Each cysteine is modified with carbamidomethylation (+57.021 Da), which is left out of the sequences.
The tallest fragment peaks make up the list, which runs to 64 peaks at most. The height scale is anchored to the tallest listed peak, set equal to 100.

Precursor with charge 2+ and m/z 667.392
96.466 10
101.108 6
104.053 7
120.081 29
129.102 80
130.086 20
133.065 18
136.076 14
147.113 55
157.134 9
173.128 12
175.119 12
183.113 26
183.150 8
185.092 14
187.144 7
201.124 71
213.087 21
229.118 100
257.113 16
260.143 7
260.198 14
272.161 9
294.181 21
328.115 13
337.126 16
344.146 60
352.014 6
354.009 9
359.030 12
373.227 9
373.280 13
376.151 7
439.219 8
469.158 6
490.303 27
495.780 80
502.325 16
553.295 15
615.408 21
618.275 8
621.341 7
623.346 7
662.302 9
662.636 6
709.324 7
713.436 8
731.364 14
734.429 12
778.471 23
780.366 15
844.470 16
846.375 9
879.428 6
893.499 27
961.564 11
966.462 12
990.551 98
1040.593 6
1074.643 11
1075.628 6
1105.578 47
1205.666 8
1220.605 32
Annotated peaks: 147.113 = y1 +K | 294.181 = y2 +F | 490.303 = y4 +PV | 621.341 = y5 +M | 734.429 = y6 +L | 961.564 = y8 +NI | 1074.643 = y9 +I | 1205.666 = y10 +M | 260.143 = b2 +KM | 373.227 = b3 +I | 713.436 = b6 +NIL | 844.470 = b7 +M | 1040.593 = b9 +PV | 129.102 = y1-H2O | 130.086 = y1-NH3 | 101.108 = a1 | 104.053 = M immonium | 120.081 = F immonium
Putative peptide: KMINILMPVFK
Confidence: 99%
Modified residues: none
Intensity explained: 26%
Precursor neutral mass: 1332.769 Da
Residues the ladder does not order: N4-I5, P8-V9

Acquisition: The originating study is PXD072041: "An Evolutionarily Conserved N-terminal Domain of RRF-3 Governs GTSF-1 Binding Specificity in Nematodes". The study covers Caenorhabditis briggsae and Pristionchus pacificus. Experimental condition: material: whole animals (gravid adults); genotype: wild type; treatment: IgG control (rabbit IgG); time: adult; extract: immunoprecipitation. Proteins were proteolysed with trypsin. Mass spectrometer Q Exactive Plus, fragmentation HCD.